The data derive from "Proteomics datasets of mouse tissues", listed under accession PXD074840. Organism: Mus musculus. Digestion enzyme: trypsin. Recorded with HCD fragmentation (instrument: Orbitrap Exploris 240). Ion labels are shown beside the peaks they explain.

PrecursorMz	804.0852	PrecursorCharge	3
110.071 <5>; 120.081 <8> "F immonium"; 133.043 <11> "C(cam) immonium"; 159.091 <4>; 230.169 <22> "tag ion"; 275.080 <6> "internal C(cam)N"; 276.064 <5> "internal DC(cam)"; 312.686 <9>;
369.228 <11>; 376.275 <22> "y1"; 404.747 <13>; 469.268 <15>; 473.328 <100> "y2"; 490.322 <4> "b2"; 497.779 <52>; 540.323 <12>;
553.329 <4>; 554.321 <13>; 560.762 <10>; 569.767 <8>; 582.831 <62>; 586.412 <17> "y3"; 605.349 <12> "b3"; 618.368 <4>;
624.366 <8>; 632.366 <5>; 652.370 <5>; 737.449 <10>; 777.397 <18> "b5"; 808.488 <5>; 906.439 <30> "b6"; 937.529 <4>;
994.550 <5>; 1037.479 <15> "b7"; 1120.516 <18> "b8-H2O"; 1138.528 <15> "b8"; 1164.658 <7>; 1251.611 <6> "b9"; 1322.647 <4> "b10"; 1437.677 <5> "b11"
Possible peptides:
1. (tmt)-FLDGDEMTLADC(cam)NLLPK(tmt) (prob. 0.99)
Chemical formula: C100[13C]8H174N22[15N]2O33S2 | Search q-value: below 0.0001 | Protein: Chloride intracellular channel protein 4 (Clic4, Q9QYB1) | Residues whose order the peaks leave open: F1-L2, G4-D5, C12-L14